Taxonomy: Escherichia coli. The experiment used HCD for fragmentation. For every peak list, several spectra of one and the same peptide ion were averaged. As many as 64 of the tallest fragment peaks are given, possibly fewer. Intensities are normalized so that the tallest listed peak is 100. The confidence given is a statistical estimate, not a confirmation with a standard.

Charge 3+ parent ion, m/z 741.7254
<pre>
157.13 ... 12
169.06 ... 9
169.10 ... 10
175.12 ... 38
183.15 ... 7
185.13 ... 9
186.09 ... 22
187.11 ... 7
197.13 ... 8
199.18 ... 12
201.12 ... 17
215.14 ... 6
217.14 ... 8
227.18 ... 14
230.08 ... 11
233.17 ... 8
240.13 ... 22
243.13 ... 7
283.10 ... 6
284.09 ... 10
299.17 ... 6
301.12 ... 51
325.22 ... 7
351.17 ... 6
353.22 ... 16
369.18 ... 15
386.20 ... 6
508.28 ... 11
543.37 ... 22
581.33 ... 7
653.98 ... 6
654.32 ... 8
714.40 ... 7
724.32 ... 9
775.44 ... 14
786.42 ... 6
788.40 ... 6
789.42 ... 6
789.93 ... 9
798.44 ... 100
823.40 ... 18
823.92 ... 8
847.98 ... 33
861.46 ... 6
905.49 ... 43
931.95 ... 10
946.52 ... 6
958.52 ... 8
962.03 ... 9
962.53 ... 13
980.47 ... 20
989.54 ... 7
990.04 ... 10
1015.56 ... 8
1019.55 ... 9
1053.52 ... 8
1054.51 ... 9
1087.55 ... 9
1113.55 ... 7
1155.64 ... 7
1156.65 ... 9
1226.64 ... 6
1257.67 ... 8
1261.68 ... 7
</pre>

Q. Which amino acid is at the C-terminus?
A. Arginine (R)

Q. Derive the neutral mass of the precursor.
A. A neutral mass of 2222.154 Da follows from (m/z − 1.00728) × 3.

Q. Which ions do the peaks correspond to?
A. 157.13 internal AL-CO, 169.06 b2-NH3, 169.10 internal PA, 175.12 y1, 185.13 internal AL, 186.09 b2, 197.13 internal VP, 199.18 internal LI-CO, 215.14 internal EI-CO, 227.18 internal LI, 230.08 internal ND, 240.13 internal PAA, 243.13 internal EI, 283.10 b3-H2O, 284.09 b3-NH3, 301.12 b3, 353.22 internal PAAL, 508.28 y8^2+, 543.37 y4, 581.33 internal PAALID, 714.40 y12^2+, 789.93 y14-NH3^2+, 798.44 y14^2+, 847.98 y15^2+, 905.49 y16^2+, 962.03 y17^2+, 962.53 y17^2+ isotope, 1015.56 y8, 1019.55 y18^2+, 1113.55 y9-NH3, 1226.64 y10-NH3

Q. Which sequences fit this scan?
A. ANDIDVPAALIDS[Formyl]EIDVLRR
Estimated probability: 0.99
Other contenders: n/a